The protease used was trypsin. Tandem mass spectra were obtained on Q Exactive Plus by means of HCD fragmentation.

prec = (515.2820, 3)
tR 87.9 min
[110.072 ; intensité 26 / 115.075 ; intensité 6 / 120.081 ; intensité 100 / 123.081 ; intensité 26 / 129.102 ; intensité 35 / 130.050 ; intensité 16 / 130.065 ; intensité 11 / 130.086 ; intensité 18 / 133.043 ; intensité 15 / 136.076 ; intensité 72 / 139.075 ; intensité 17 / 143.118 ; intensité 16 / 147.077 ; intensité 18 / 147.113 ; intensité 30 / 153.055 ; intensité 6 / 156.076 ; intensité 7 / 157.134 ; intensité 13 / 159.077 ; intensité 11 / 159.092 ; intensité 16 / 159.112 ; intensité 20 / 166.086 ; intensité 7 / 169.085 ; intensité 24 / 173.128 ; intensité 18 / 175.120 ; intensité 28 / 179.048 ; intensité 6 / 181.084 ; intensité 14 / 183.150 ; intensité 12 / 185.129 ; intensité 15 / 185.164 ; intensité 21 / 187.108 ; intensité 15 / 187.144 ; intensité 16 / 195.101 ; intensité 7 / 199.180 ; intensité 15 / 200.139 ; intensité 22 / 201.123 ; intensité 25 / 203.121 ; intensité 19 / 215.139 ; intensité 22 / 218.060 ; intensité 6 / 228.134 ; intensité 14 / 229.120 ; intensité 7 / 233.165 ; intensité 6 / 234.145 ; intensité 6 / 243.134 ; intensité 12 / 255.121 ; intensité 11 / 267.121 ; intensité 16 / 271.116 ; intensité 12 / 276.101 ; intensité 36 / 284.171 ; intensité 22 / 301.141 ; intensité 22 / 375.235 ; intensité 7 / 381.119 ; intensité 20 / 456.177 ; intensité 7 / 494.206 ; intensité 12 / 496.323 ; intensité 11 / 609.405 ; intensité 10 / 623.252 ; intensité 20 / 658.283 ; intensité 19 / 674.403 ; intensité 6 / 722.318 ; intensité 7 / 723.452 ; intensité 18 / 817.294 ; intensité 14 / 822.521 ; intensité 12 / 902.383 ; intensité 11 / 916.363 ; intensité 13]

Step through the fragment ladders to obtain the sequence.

From precursor m/z 515.2820 and charge 3+, the neutral mass comes to 1542.824 Da.

We read the y series from the C-terminus, starting from water plus a proton (19.018):
y1 147.113: +128.095 = K
y2 284.171: +137.058 = H
y4 496.323: +212.152 = a gap that could be L/I + V
y5 609.405: +113.082 = L/I
y6 723.452: +114.047 = N
y7 822.521: +99.069 = V
Gap between the last y ion and the whole peptide (MH+): 721.31 = unidentified residues

For the b series, read from the N-terminus and start from a proton (1.007):
b2 218.060: +217.053 = a gap that could be C(+57.02) + G
b3 381.119: +163.059 = Y
b4 494.206: +113.087 = L/I
b5 623.252: +129.046 = E
b6 722.318: +99.066 = V

Combined: <217.053>YLEVVNL<212.152>HK. These steps give only the mass of each gap. L = Leu or Ile.

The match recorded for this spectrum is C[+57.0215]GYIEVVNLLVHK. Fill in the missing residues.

217.053 Da is C[+57.0215]G, whose residues add up to 217.052.
212.152 Da is LV, whose residues add up to 212.152.
Total: 1542.823 Da calculated, 1542.824 Da from the precursor.

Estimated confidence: firm
Fragment ions: y1 147.113; y2 284.171; y4 496.323; y5 609.405; y6 723.452; y7 822.521; b2 218.060; b3 381.119; b4 494.206; b5 623.252; b6 722.318; y1-H2O 129.102; y1-NH3 130.086; a1 133.043; immonium H 110.072; immonium Y 136.076